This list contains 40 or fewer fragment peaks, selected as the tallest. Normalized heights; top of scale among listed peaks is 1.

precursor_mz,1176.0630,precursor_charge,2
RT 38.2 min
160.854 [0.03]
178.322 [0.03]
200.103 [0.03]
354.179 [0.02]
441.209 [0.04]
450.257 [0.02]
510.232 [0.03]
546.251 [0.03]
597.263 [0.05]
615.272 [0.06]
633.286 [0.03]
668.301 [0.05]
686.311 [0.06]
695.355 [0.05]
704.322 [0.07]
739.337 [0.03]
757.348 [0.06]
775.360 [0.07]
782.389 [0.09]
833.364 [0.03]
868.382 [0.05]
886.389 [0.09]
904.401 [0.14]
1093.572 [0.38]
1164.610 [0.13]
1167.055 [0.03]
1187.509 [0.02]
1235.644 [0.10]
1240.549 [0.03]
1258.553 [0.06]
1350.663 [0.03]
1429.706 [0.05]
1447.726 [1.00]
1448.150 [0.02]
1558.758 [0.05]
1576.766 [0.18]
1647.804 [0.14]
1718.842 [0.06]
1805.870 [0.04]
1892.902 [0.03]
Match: AAGATSSSAAEPDAAPTLSSSATTTK 99%
Mods: none
Formula: C95H159N27O42
Precursor mass error: -0.9 ppm
Explained intensity: 91%
Backbone bonds with an ion: 14 of 25
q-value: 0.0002
Residues whose order the peaks leave open: A1-G3, A4-S6, P16-L18, S20-A22, T23-K26
Fragment assignments:
  200.103 b3+
  354.179 b5-H2O+
  441.209 b6-H2O+
  450.257 y4+
  546.251 b7+
  615.272 b8-H2O+
  633.286 b8+
  686.311 b9-H2O+
  695.355 y7+
  704.322 b9+
  757.348 b10-H2O+
  775.360 b10+
  782.389 y8+
  886.389 b11-H2O+
  904.401 b11+
  1093.572 y11+
  1164.610 y12+
  1167.055 p-H2O++
  1187.509 b14+
  1235.644 y13+
  1240.549 b15-H2O+
  1258.553 b15+
  1350.663 y14+
  1429.706 y15-H2O+
  1447.726 y15+
  1558.758 y16-H2O+
  1576.766 y16+
  1647.804 y17+
  1718.842 y18+
  1805.870 y19+
  1892.902 y20+

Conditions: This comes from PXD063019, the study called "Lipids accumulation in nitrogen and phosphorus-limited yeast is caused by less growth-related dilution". The study's record names Yarrowia lipolytica and Rhodotorula toruloides. Sample details: strain: IFO0880; material: cells; method: label-free data-dependent acquisition, Orbitrap Fusion Lumos. The protein sample was treated with trypsin for digestion. Ion dissociation was performed by HCD.